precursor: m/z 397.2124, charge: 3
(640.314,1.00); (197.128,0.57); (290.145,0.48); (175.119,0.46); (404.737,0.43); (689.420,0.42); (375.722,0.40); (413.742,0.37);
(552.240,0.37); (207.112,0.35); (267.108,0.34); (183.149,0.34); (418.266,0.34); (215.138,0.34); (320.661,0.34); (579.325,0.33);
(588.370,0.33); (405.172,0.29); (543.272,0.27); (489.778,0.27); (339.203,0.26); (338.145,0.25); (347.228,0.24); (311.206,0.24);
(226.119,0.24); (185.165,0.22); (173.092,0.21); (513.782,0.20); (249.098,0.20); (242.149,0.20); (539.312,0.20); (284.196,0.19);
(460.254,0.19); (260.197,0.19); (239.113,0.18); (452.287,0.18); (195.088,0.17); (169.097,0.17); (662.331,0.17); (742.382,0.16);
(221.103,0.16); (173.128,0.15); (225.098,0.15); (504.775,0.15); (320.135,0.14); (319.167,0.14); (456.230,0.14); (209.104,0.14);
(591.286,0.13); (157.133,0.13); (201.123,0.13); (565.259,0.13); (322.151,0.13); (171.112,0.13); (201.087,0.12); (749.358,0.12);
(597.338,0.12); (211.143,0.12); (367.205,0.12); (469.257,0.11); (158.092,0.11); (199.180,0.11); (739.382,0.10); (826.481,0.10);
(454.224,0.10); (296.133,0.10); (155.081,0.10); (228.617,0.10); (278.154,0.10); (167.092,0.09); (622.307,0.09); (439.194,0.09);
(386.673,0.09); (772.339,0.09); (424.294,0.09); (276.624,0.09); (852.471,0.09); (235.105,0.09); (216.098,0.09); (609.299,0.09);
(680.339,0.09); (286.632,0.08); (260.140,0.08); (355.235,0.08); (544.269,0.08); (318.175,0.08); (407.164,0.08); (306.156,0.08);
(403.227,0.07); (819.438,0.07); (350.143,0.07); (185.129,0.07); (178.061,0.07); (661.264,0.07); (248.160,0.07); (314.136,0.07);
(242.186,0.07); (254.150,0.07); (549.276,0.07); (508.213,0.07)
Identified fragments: {"y4-17^2": 201.123, "a2": 207.112, "b2": 235.105, "y2-18": 242.186, "y2": 260.197, "y3": 347.228, "y8-18^2": 404.737, "y8^2": 413.742, "y4": 418.266, "y9-18^2": 469.257, "y10-18^2": 504.775, "y10^2": 513.782, "y6": 588.370, "y7": 689.420, "y8": 826.481}
Interpretation: YAEHTGIASLK (very strong)
PTMs: none
Theoretical neutral mass: 1188.6139 Da
Mass error: +1.2 ppm
Cleavages seen: 8 of 10
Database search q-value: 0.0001
Protein's organism: Ruegeria pomeroyi
Residues the ladder does not order: G6-I7, L10-K11

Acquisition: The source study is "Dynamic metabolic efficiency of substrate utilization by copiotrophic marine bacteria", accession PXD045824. The study covers Alteromonas macleodii and Ruegeria pomeroyi DSS-3. Conditions of this sample: strain: DSS-3; material: cells; medium: acetate. For digestion, trypsin was used. What were the spectra measured on? Orbitrap Fusion.